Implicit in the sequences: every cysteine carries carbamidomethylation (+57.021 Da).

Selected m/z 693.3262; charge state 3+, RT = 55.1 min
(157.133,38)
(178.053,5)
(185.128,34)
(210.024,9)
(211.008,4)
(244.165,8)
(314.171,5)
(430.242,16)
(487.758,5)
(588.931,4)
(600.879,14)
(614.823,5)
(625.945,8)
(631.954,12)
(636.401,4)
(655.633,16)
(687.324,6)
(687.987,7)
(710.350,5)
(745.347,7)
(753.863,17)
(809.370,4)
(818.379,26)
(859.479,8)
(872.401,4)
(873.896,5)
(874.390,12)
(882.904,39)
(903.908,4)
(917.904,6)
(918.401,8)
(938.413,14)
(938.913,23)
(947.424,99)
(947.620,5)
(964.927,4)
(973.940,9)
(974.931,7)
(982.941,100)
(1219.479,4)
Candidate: LAEEESCREDVTRVCPK [99%]
Modified residues: only the fixed ones | Elemental formula: C83H140N26O32S2 | Calculated monoisotopic mass: 2076.9568 Da | Mass error: -0.0 ppm | Explained intensity: 86% | Neutral mass: 2076.957 Da | Order not shown by the fragments: C7-E9, V11-C15, P16-K17
Fragment matches:
244.165 y2
859.479 y7
430.242 y7^2
487.758 y8^2
710.350 y11^2
753.863 y12^2
818.379 y13^2
882.904 y14^2
947.424 y15^2
631.954 y15^3
982.941 y16^2
655.633 y16^3
185.128 b2
314.171 b3
1219.479 b10
917.904 b15^2
745.347 y12-NH3^2
809.370 y13-H2O^2
873.896 y14-H2O^2
874.390 y14-NH3^2
938.413 y15-H2O^2
938.913 y15-NH3^2
973.940 y16-H2O^2
157.133 a2
687.324 p-H2O^3
918.401 b15^2 M+1

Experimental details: Organisms in this study: Homo sapiens and Mus musculus. Protease for the digest: trypsin. Instrument of acquisition: Q Exactive.